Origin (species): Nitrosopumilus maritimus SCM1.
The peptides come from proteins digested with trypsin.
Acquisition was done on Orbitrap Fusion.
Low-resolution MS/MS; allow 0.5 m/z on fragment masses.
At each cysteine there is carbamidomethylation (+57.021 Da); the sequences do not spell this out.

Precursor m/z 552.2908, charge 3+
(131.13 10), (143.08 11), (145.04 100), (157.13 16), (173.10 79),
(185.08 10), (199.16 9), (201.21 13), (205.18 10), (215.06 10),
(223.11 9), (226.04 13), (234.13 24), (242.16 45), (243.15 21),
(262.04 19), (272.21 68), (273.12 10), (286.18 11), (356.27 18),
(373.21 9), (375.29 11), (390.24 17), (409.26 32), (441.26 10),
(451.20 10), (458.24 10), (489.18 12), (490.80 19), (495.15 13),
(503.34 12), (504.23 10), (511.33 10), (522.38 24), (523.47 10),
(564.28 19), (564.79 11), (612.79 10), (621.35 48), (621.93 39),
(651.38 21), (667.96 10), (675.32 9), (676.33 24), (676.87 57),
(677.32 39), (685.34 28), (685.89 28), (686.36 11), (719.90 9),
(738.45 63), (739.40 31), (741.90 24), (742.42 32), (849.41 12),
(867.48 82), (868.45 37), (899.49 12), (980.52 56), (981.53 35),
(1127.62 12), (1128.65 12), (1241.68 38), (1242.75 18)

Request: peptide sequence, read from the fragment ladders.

The precursor, m/z 552.2908 with charge state 3+, has neutral mass 1653.851 Da.

Reading from the C-terminal end, the y series starts at water plus a proton (19.018):
y2 272.21: +253.19 = a gap that may be P + R (this step gives no order)
y3 409.26: +137.05 = H
y4 522.38: +113.12 = L/I
y5 651.38: +129.00 = E
y6 738.45: +87.07 = S
y7 867.48: +129.03 = E
y8 980.52: +113.04 = L/I
y9 1127.62: +147.10 = F
y10 1241.68: +114.06 = N
Subtract the last y ion from the whole peptide (MH+): 413.18 = an unassigned stretch

With a proton (1.007) as the starting point, the b ladder from the N-terminus reads:
b2 173.10: +172.09 = a gap that may be A + T, or D + G (this step gives no order)
b3 286.18: +113.08 = L/I
b? 675.32: +389.14 = an unassigned stretch

Across the two ladders, b 286.18 to the complement of y 1241.68: 128.01 = K/Q

The steps fix (172.09 Da)L(K/Q)NFLESELH(253.19 Da), where a mass stands for residues that they leave open. Each L may be isoleucine.

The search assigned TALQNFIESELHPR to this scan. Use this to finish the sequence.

Gap 172.09 -> TA (172.085)
Gap 253.19 -> PR (253.154)
Whole peptide: calculated 1653.847 Da, measured 1653.851.

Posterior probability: 99%
Marked peaks: y_2 (272.21), y_3 (409.26), y_3²⁺ (205.18), y_4 (522.38), y_5 (651.38), y_6 (738.45), y_7 (867.48), y_8 (980.52), y_8²⁺ (490.80), y_9 (1127.62), y_9²⁺ (564.28), y_10 (1241.68), y_10²⁺ (621.35), y_11²⁺ (685.34), y_12²⁺ (741.90), y_12³⁺ (495.15), b_2 (173.10), b_3 (286.18), b_6 (675.32), y_1-H2O (157.13), y_7-H2O (849.41), y_11-H2O²⁺ (676.33), b_5-NH3 (511.33), b_8-H2O (899.49), a_2 (145.04), y_4 isotope (523.47), y_6 isotope (739.40), y_7 isotope (868.45), y_8 isotope (981.53), y_10 isotope (1242.75)